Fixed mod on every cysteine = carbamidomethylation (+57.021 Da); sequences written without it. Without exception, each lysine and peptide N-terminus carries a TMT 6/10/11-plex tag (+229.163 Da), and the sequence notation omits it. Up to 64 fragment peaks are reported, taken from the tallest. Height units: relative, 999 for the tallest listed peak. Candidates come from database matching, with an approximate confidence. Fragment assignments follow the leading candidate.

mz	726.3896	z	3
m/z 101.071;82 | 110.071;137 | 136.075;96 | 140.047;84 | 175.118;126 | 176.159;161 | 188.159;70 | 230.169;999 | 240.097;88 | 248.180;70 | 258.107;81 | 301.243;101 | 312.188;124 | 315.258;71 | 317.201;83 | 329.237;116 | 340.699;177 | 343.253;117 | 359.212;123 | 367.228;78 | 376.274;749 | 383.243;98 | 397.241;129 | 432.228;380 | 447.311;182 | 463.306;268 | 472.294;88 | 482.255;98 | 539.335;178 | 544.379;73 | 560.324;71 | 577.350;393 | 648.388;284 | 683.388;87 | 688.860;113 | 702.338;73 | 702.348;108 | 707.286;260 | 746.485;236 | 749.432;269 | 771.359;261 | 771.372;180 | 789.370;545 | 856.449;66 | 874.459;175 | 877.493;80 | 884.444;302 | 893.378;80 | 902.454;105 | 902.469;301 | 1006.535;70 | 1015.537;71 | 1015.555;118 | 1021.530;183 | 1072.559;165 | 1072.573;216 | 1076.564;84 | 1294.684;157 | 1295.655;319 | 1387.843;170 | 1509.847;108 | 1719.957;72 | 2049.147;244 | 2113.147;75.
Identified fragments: 376.274 [y1 +K]; 463.306 [y2 +S]; 577.350 [y3 +N]; 648.388 [y4 +A]; 749.432 [y5 +T]; 877.493 [y6 +Q]; 1006.535 [y7 +E]; 367.228 [b1 +H]; 482.255 [b2 +D]; 702.338 [b4 +GY]; 789.370 [b5 +S]; 902.454 [b6 +L]; 1015.537 [b7 +I]; 1072.559 [b8 +G]; 560.324 [y3-NH3]; 771.359 [b5-H2O]; 884.444 [b6-H2O]; 874.459 [a6]; 101.071 [immonium Q]; 110.071 [immonium H]; 136.075 [immonium Y]; 230.169 [intact tag]
Top candidate: HDGYSLIGVEQTANSK
Reliability: 99%
Mods: only the fixed ones
Molecular formula: C89[13C]8H155N23[15N]2O31
Theoretical neutral mass: 2176.1530 Da
Mass error: -2.8 ppm
Bonds covered: 14 of 15
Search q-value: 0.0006
Protein's organism: Nematostella vectensis
Neutral mass: 2176.147 Da
Residues the ladder does not order: G3-Y4

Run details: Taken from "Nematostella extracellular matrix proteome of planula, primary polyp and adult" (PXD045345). Sampled organism(s): Nematostella vectensis. Sample conditions: material: decellularized mesoglea (extracellular matrix). The proteins were cleaved with trypsin. Spectra from Q Exactive.